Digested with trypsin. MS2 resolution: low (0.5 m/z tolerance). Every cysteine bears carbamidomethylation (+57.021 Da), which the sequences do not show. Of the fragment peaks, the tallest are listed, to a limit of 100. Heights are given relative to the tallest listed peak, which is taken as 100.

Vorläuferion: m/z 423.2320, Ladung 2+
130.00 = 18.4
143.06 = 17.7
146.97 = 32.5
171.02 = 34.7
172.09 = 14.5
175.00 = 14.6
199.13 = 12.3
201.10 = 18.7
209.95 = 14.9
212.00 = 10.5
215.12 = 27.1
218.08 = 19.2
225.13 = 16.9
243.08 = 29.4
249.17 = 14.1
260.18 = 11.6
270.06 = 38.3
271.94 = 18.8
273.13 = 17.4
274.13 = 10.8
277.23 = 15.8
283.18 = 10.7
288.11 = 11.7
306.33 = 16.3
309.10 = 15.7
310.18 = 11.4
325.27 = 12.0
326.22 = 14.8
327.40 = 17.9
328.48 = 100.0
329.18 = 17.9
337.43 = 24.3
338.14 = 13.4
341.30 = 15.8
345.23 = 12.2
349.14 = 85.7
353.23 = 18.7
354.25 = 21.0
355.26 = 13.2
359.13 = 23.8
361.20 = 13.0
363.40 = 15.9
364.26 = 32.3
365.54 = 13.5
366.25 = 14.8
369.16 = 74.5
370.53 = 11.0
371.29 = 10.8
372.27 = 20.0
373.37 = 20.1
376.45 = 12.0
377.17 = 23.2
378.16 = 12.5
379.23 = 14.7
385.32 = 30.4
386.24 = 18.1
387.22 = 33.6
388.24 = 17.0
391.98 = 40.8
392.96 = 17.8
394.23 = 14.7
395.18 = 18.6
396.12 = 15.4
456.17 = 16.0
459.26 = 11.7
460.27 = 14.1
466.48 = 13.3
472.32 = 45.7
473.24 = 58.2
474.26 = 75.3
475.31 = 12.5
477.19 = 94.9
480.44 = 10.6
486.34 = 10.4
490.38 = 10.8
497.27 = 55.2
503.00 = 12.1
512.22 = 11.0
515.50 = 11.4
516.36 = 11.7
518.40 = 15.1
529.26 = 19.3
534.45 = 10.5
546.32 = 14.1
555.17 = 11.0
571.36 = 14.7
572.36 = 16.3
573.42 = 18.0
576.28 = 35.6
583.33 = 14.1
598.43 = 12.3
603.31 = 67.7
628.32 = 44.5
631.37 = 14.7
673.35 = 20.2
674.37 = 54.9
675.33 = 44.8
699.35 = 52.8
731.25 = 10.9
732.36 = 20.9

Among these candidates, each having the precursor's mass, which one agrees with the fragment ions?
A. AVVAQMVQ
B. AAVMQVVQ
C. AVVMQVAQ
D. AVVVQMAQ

Select D (AVVVQMAQ).

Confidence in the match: almost certain
Interpreted peaks:
y_1 146.97
y_2 218.08
y_3 349.14
y_4 477.19
y_5 576.28
y_6 675.33
b_2 171.02
b_3 270.06
b_4 369.16
b_5 497.27
b_6 628.32
b_7 699.35
y_1-NH3 130.00
y_2-NH3 201.10
a_2 143.06